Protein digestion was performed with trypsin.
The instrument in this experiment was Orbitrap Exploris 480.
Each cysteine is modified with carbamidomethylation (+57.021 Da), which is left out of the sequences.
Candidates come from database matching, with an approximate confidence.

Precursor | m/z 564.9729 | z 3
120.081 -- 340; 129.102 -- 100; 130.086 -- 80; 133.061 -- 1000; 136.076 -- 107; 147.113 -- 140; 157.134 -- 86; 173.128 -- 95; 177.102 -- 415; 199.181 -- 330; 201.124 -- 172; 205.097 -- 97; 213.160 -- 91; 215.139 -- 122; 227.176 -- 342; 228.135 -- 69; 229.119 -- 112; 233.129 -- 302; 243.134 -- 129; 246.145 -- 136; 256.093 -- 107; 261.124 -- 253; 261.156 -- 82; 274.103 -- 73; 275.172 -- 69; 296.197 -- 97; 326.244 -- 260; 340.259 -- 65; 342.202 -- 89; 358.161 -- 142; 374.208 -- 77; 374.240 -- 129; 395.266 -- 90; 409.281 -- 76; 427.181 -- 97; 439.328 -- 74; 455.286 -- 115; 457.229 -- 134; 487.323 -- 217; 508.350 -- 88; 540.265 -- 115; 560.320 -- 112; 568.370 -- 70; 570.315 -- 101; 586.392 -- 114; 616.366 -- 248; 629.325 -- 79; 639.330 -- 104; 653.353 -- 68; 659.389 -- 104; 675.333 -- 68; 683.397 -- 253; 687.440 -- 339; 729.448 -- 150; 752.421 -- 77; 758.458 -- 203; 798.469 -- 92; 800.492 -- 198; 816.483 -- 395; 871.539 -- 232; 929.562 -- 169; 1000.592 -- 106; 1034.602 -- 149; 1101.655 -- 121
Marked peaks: 129.102 is y1-18, 130.086 is y1-17, 136.076 is immonium Y, 147.113 is y1, 275.172 is y2, 374.240 is y3, 487.323 is y4, 616.366 is y5, 675.333 is b6-18, 729.448 is y6, 800.492 is y7
Call: TTLYDVAEAIELVQK (90%)
Modified residues: none
Chemical formula: C76H125N17O26
Error: -0.8 ppm
Share of listed intensity explained: 15%
Bonds covered: 7 of 14
Residues the ladder does not order: T1-E8